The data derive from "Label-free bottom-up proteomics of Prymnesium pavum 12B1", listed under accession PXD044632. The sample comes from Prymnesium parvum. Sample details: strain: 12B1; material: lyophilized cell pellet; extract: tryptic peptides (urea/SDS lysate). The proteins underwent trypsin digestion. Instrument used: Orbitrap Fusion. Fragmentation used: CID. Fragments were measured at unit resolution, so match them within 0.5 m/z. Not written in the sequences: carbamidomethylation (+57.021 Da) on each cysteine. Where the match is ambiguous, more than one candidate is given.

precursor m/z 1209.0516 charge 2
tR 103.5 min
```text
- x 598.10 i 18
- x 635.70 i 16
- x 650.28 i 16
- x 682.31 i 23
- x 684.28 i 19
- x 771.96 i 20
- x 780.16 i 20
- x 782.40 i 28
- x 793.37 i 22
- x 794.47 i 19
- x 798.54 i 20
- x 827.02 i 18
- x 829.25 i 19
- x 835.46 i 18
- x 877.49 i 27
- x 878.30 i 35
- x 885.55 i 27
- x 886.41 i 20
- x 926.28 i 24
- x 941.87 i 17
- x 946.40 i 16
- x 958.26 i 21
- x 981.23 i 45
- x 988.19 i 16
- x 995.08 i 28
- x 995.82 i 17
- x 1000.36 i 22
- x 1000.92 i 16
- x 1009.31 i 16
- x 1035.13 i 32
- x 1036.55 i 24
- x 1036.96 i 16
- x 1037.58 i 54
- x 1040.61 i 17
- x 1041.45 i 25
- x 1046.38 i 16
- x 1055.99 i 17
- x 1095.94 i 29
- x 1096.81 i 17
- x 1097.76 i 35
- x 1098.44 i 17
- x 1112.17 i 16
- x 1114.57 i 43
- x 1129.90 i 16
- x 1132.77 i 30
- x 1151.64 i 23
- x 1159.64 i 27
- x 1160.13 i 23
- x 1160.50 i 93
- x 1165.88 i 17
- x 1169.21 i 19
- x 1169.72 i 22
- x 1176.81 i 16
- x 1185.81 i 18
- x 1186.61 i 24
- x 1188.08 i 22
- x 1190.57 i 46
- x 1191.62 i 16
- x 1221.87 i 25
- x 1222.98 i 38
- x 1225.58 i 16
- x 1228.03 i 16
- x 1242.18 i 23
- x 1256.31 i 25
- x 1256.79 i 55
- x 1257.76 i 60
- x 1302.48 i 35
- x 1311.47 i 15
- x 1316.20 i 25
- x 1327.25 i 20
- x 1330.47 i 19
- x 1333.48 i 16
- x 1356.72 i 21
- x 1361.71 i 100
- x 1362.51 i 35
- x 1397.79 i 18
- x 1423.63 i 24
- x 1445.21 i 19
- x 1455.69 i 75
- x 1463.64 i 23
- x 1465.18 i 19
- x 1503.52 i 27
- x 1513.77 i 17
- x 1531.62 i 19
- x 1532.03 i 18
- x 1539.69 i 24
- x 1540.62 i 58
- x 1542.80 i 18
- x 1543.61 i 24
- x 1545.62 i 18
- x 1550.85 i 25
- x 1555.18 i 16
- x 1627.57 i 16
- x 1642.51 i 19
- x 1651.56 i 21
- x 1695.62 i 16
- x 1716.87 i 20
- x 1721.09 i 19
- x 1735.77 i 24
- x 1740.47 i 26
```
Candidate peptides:
1. DMVHNSAMPEITVDPETFEVR (fairly confident)
Modifications: none; Calculated monoisotopic mass: 2416.1039 Da; Matched intensity: 7%; Bond coverage: 6 of 20; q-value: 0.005; Organism: Prymnesium parvum; Measured neutral mass: 2416.089 Da
Fragment ions: b6 (684.28); y7 (877.49); y18(2+) (1036.55); y20(2+) (1151.64); b11 (1225.58); y13 (1531.62); b14 (1540.62)